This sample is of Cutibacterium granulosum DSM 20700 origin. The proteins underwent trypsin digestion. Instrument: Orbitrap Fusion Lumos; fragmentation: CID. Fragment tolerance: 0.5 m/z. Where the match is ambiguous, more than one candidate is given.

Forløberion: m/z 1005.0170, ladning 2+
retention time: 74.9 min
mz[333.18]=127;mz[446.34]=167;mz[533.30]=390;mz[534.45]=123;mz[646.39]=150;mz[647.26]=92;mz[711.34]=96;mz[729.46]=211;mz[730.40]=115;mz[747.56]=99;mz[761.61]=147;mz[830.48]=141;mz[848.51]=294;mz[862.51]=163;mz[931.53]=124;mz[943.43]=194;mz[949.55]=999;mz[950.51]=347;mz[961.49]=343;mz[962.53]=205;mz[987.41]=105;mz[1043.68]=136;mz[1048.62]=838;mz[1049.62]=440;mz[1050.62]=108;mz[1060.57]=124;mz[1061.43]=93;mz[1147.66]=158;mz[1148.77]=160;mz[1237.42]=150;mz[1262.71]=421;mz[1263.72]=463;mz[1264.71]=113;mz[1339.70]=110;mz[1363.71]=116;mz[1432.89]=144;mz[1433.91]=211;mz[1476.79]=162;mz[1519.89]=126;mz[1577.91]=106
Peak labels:
y3 +TGR: 333.18
y4 +L: 446.34
y5 +S: 533.30
y6 +I: 646.39
y7 +D: 761.61
y8 +S: 848.51
y9 +T: 949.55
y10 +V: 1048.62
y11 +V: 1147.66
y12 +D: 1262.71
y14 +GI: 1432.89
y15 +S: 1519.89
b8: 747.56
b9 +D: 862.51
b10 +V: 961.49
b11 +V: 1060.57
b14 +TSD: 1363.71
b15 +I: 1476.79
y8-H2O: 830.48
y9-H2O: 931.53
b8-H2O: 729.46
b10-H2O: 943.43
y5 isotope: 534.45
b8-H2O isotope: 730.40
y9 isotope: 950.51
b10 isotope: 962.53
y10 isotope: 1049.62
b11 isotope: 1061.43
Assignment: GFLDGSGIDVVTSDISLTGR, probability 99%
Mass error: +4.1 ppm
Share of listed intensity explained: 79%
Backbone bonds with an ion: 12 of 19
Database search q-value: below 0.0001
Protein match: Isocitrate dehydrogenase [NADP] (H641_08677, U1EUH2)
Protein positions: 26-45
Precursor neutral mass: 2008.019 Da
Order not shown by the fragments: G1-G5, G7-I8, T18-R20